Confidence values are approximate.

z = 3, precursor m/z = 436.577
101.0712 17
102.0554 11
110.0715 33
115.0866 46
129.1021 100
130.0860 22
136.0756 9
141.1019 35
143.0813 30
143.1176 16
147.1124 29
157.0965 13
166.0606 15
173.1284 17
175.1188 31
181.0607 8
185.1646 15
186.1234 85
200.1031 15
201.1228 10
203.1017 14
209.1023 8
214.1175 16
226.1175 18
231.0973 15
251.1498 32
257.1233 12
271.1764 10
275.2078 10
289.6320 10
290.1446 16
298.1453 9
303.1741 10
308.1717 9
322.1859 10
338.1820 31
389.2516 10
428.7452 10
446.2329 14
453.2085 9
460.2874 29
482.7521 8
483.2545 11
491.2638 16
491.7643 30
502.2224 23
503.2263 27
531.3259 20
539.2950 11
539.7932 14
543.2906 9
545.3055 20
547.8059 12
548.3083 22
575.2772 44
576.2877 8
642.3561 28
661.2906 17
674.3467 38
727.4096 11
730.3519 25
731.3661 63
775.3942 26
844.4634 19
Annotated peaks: 147.1124 -> y_1 +K, 275.2078 -> y_2 +K, 389.2516 -> y_3 +N, 460.2874 -> y_4 +A, 531.3259 -> y_5 +A, 844.4634 -> y_8 +ANQ, 491.2638 -> y_9^2+ +H, 547.8059 -> y_10^2+ +I, 214.1175 -> b_2 +(+57.02)-GV, 129.1021 -> y_1-H2O, 130.0860 -> y_1-NH3, 642.3561 -> y_6-NH3, 482.7521 -> y_9-NH3^2+, 539.2950 -> y_10-NH3^2+, 186.1234 -> a_2, 257.1233 -> int(AAN), 322.1859 -> int(IHA), 101.0712 -> imm Q, 110.0715 -> imm H, 539.7932 -> y_10-NH3^2+ isotope
Likeliest peptide: (+57.02)-GVIHANQAANKK
Posterior probability: 65%
Neutral mass: 1306.709 Da

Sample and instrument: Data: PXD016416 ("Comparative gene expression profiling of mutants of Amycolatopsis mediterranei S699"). Source organism: Amycolatopsis mediterranei S699. The sample: material: cells. Digest: trypsin. For these measurements the instrument was Q Exactive.